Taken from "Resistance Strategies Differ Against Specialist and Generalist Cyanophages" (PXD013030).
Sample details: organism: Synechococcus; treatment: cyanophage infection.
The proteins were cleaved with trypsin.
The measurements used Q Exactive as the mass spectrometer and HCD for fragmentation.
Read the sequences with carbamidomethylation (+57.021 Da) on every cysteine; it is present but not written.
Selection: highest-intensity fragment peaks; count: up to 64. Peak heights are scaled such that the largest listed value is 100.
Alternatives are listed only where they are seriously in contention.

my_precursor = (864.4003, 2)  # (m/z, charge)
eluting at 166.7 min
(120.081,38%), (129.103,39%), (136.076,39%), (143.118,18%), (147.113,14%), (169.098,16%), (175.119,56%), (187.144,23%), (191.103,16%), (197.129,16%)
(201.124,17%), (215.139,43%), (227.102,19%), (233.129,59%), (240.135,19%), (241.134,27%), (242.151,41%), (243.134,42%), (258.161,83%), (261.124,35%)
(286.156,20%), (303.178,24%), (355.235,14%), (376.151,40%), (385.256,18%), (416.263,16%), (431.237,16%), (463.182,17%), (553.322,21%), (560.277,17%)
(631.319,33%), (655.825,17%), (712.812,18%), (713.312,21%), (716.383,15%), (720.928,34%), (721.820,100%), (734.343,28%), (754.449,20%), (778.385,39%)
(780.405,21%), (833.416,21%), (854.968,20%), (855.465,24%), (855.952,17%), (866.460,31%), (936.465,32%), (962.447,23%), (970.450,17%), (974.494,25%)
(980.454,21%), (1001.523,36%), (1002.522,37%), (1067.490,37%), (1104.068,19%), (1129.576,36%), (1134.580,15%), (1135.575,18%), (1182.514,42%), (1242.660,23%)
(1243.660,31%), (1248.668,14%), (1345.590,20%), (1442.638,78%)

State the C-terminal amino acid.
Arginine, R.

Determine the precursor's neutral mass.
It comes to 1726.786 Da, via (m/z − 1.00728) × 2.

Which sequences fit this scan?
WVPYDSW(ox)FAEQQR
Conf.: 90%

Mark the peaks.
175.119 (y_1), 303.178 (y_2), 431.237 (y_3), 560.277 (y_4), 631.319 (y_5), 778.385 (y_6), 980.454 (y_7), 1067.490 (y_8), 1182.514 (y_9), 1345.590 (y_10), 1442.638 (y_11), 721.820 (y_11²⁺), 286.156 (b_2), 962.447 (y_7-H2O), 712.812 (y_11-H2O²⁺), 713.312 (y_11-NH3²⁺), 258.161 (a_2), 376.151 (int(PYD)), 463.182 (int(PYDS)), 120.081 (imm(F)), 136.076 (imm(Y))